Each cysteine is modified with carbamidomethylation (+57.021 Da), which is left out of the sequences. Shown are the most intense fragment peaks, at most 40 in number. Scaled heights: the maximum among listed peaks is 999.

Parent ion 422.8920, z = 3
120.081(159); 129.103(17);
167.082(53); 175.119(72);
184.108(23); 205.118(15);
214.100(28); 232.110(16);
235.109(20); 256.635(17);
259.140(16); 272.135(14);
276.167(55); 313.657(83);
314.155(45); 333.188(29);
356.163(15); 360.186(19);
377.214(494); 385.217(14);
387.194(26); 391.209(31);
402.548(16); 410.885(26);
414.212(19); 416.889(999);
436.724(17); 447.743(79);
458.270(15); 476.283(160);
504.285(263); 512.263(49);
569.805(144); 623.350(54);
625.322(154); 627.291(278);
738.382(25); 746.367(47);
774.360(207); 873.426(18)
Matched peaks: 120.081 (immonium F), 175.119 (y1), 232.110 (a2), 256.635 (b4-NH3^2), 259.140 (y2-NH3), 272.135 (internal-RD), 276.167 (y2), 313.657 (b5-H2O^2), 356.163 (b3-NH3), 360.186 (y3-NH3), 377.214 (y3), 385.217 (internal-LRD), 387.194 (b6-H2O^2), 416.889 (precursor-H2O^3), 436.724 (b7-H2O^2), 447.743 (y7^2), 458.270 (y4-H2O), 476.283 (y4), 504.285 (y8^2), 512.263 (b4-NH3), 569.805 (y9^2), 623.350 (y5), 627.291 (b5-NH3), 738.382 (y6), 774.360 (b6-NH3), 873.426 (b7-NH3)
Possible identities:
1) QMLRDFVTTR (0.99)
Chemical formula: C54H91N17O16S
Error: -0.7 ppm
Matched intensity: 86%

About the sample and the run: Conditions of this sample: run type: standard. Fragmentation was done with HCD. These are synthetic peptides, not a digest.